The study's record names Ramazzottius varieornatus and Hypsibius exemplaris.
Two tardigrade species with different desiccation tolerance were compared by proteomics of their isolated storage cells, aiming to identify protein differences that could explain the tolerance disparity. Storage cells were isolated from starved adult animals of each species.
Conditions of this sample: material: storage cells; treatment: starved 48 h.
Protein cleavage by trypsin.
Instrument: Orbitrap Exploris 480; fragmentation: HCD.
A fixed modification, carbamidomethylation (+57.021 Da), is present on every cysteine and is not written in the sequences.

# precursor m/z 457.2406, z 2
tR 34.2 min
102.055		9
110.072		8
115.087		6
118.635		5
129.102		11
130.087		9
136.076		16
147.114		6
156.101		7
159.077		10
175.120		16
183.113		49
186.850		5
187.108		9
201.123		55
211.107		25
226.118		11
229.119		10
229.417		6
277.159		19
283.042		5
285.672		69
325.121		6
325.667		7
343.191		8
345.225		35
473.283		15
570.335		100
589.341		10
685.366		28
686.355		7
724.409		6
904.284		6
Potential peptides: {"EVDPQGIR": 0.50, "EVDPQGLR": 0.50}
I/L variants: identical fragment masses.
Precursor neutral mass: 912.467 Da
Fragment assignments for the first candidate:
175.120  y1
345.225  y3
473.283  y4
570.335  y5
285.672  y5^2
685.366  y6
229.119  b2
277.159  y5-NH3^2
211.107  b2-H2O
102.055  a1
201.123  a2
226.118  int PQ